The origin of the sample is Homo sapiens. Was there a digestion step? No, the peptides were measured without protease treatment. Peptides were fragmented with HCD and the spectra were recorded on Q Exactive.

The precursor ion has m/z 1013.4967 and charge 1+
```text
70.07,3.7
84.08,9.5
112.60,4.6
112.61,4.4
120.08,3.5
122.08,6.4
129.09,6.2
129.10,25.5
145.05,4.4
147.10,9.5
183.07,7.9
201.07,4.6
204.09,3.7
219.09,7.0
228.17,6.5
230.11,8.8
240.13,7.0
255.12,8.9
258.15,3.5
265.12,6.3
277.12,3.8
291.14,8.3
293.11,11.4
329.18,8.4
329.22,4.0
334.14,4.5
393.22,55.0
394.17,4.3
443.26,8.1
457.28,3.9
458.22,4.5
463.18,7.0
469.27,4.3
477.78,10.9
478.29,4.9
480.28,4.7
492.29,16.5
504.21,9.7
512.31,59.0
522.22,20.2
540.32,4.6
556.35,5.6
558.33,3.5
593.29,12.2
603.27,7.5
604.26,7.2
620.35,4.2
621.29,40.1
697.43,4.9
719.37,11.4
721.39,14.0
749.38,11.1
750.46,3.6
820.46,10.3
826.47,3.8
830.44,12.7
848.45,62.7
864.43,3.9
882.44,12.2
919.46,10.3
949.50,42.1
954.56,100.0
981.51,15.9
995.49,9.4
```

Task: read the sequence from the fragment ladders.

Precursor neutral mass is 1012.489 Da (m/z 1013.4967, charge state 1+).

y series | from C-terminus | start H2O + H+ (19.018):
y2 265.12: +246.10 = a gap (could be M(+15.99) + V, in either order)
y3 393.22: +128.10 = K
y4 492.29: +99.07 = V
y5 620.35: +128.06 = Q
y6 721.39: +101.04 = T
Step from the final y ion to the whole peptide (MH+): 292.11 = a gap (could be E + Y, in either order)

From a start of one proton (1.007), the b ions read from the N-terminal end:
b2 293.11: +292.10 = a gap (could be E + Y, in either order)
b3 394.17: +101.06 = T
b4 522.22: +128.05 = Q
b5 621.29: +99.07 = V
b6 749.38: +128.09 = K
b7 848.45: +99.07 = V
MH+ less water exceeds the last b ion by 147.04, corresponding to M(+15.99)

That gives (292.10 Da)TQVKVM(+15.99); these steps do not settle the rest.

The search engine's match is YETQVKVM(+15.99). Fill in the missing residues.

The gap of 292.10 is YE, calculated 292.106.
Its calculated mass is 1012.490 Da, and the precursor gives 1012.489.

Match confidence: secure, 99%
Ions assigned: 265.12 = y2 +VM(+15.99), 393.22 = y3 +K, 492.29 = y4 +V, 620.35 = y5 +Q, 721.39 = y6 +T, 293.11 = b2 +YE, 394.17 = b3 +T, 522.22 = b4 +Q, 621.29 = b5 +V, 749.38 = b6 +K, 848.45 = b7 +V, 329.22 = y3-CH4SO, 556.35 = y5-CH4SO, 504.21 = b4-H2O, 603.27 = b5-H2O, 604.26 = b5-NH3, 830.44 = b7-H2O, 593.29 = a5, 820.46 = a7, 949.50 = p-CH4SO, 995.49 = p-H2O, 329.18 = internal-TQV, 458.22 = internal-ETQV, 84.08 = immonium K-NH3